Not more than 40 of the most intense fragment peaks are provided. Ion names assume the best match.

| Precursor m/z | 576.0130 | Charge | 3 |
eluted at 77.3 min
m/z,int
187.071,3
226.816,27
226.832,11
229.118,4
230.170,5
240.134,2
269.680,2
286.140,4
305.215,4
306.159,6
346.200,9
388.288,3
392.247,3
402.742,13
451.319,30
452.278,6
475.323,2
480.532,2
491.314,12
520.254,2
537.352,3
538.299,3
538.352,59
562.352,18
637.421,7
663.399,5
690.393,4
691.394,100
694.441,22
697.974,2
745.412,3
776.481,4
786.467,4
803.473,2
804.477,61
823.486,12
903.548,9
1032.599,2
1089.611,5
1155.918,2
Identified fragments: y(1) = 451.32, y(2) = 538.35, y(2)++ = 269.68, y(3) = 637.42, y(4) = 694.44, y(5) = 823.49, b(1) = 392.25, b(2) = 491.31, b(3) = 562.35, b(4) = 691.39, b(5) = 804.48, b(6) = 903.55, b(7) = 1032.60, b(8) = 1089.61, b(5)-H2O = 786.47, a(4) = 663.40, a(5) = 776.48, int. EG = 187.07, int. VE = 229.12, int. VEG = 286.14, tag ion = 305.22
Sequence: [TMTpro]-SVAELVEGVSK[TMTpro]
Estimated confidence: firm
Modified residues: a TMTpro tag on the N-terminus and a TMTpro tag on K11; Chemical formula: C64[13C]14H134N14[15N]4O24; Calculated mass: 1725.0169 Da; Precursor error: +0.1 ppm; Explained intensity: 78%; Backbone bonds with an ion: 10 of 10; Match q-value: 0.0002; Residues the ladder does not order: none

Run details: The protein sample was treated with trypsin for digestion. Instrument | Orbitrap Fusion Lumos.